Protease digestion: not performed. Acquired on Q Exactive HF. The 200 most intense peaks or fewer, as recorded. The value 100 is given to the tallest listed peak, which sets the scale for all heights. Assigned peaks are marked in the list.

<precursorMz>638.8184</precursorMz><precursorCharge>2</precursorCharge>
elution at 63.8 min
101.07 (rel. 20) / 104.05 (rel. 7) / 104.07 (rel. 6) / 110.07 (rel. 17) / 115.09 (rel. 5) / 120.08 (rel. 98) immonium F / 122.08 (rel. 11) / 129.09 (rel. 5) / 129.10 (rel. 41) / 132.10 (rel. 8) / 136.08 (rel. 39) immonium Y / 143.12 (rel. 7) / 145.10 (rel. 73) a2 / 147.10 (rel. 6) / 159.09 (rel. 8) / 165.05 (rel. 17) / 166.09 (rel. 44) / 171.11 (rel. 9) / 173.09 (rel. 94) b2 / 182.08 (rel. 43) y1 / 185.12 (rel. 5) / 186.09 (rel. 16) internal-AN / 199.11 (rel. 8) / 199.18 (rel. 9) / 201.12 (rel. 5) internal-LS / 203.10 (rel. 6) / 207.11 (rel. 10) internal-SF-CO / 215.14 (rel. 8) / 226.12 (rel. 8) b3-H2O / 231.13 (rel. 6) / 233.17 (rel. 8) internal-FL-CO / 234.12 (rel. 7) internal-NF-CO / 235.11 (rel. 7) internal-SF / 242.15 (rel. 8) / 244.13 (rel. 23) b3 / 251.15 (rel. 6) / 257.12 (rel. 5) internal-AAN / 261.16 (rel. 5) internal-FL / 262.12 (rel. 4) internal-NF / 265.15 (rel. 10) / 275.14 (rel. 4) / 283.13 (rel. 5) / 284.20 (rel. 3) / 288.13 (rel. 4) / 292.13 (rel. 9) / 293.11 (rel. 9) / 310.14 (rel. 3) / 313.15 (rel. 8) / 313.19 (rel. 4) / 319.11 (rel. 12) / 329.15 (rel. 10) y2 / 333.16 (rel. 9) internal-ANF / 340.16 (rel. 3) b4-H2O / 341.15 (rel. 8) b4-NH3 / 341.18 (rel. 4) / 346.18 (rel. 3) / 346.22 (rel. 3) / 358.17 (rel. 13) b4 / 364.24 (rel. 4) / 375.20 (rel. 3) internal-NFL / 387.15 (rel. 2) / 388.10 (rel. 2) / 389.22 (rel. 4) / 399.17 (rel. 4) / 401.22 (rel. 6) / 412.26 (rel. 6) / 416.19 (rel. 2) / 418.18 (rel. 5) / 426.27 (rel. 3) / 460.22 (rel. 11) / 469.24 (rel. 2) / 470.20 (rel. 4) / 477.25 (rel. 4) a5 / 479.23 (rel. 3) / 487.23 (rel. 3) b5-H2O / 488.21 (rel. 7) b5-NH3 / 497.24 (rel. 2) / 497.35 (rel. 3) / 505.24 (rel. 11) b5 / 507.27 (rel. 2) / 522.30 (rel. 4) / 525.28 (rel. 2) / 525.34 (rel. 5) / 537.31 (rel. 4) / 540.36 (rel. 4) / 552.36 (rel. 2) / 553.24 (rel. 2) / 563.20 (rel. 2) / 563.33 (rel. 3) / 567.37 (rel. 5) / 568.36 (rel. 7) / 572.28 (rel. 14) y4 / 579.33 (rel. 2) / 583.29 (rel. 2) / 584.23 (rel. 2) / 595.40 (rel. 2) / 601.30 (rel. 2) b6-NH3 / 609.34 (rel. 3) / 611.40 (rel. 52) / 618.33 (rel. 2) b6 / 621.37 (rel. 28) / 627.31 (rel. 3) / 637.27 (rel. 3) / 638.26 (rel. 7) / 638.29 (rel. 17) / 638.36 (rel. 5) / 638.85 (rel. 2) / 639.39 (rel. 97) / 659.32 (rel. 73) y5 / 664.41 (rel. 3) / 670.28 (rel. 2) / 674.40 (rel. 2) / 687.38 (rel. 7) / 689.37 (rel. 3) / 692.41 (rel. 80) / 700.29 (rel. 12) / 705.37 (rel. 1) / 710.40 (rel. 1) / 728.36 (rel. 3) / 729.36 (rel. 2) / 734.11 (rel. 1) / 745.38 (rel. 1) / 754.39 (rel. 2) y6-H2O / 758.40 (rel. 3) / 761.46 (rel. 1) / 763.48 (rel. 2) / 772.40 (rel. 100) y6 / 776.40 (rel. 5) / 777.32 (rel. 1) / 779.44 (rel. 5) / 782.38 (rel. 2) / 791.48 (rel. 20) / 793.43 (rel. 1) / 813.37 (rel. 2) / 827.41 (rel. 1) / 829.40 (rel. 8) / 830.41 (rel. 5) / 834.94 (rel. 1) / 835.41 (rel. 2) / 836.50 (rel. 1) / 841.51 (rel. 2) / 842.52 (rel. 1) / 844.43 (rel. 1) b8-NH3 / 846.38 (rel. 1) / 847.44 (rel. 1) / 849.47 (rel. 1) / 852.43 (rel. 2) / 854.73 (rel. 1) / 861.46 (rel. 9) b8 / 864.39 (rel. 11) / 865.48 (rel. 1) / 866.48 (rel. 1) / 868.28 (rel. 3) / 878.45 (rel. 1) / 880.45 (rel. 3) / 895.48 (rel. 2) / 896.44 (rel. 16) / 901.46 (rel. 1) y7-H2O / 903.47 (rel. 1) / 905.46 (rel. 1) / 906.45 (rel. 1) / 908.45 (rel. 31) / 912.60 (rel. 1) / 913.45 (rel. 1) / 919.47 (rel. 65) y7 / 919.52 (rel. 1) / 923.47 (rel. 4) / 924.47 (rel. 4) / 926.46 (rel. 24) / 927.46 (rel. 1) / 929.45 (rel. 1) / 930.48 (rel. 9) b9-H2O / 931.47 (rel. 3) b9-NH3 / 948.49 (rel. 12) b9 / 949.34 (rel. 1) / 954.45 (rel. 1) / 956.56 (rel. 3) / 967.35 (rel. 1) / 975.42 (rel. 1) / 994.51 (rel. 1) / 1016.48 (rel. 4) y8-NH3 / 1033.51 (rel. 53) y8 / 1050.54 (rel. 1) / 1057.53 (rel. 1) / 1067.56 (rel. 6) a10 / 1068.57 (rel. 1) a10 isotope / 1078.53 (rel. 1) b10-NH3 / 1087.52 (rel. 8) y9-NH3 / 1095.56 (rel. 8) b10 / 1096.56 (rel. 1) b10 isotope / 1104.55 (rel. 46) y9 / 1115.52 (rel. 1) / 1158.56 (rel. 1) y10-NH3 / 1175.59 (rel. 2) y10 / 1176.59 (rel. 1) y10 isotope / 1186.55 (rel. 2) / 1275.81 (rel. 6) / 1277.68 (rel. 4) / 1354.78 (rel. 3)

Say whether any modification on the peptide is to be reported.
Nope.

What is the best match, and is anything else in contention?
1. TAANFLSRSFY 99%